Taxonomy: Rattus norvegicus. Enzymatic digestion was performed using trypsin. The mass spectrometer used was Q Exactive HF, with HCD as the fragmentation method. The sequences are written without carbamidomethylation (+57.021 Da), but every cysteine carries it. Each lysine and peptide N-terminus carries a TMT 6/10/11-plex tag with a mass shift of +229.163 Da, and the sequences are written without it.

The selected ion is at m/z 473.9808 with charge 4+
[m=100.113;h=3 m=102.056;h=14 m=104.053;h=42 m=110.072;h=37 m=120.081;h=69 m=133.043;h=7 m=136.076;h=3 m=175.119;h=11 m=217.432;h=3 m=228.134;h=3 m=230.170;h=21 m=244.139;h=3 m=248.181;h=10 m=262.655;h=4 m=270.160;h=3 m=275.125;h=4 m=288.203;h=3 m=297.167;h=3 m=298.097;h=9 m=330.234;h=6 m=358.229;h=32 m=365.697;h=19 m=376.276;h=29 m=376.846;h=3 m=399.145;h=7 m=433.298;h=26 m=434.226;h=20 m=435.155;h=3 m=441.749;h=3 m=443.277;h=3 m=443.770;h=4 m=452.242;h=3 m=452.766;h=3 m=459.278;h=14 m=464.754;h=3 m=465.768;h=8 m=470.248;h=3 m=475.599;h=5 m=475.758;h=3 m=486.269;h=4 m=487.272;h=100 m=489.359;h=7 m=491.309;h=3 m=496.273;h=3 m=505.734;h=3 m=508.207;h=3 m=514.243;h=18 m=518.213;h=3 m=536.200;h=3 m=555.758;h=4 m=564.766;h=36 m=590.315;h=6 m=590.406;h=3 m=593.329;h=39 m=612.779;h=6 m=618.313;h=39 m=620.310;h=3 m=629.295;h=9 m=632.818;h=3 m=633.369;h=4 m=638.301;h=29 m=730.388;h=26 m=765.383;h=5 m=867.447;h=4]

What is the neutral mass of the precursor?
In daltons, 1891.894, from (m/z − 1.00728) × 4.

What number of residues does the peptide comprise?
Peptide length = 11 residues.

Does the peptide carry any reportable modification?
No.

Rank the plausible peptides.
QEMFTCHHCGK
How sure: secure, 99%

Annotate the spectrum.
102.056 [imm(E)]; 104.053 [imm(M)]; 110.072 [imm(H)]; 120.081 [imm(F)]; 133.043 [imm(C(cam))]; 230.170 [whole tag]; 275.125 [internal HH]; 297.167 [y3^2]; 298.097 [internal CH]; 330.234 [a1]; 358.229 [b1]; 365.697 [y4^2]; 376.276 [y1]; 376.846 [y7^3]; 399.145 [internal TCH]; 433.298 [y2]; 434.226 [y5^2]; 435.155 [internal CHH]; 459.278 [a2]; 470.248 [b2-NH3]; 487.272 [b2]; 505.734 [y6-NH3^2]; 514.243 [y6^2]; 536.200 [internal TCHH]; 555.758 [y7-H2O^2]; 564.766 [y7^2]; 590.315 [a3]; 593.329 [y3]; 618.313 [b3]; 629.295 [y8-H2O^2]; 638.301 [y8^2]; 730.388 [y4]; 765.383 [b4]; 867.447 [y5]

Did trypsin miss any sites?
No, none.

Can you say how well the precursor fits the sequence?
We calculate m/z 473.9797, so the error is +2.3 ppm.

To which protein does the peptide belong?
Zinc finger protein 512 (Zfp512, A0A8I6A0X6), residues 197 to 207.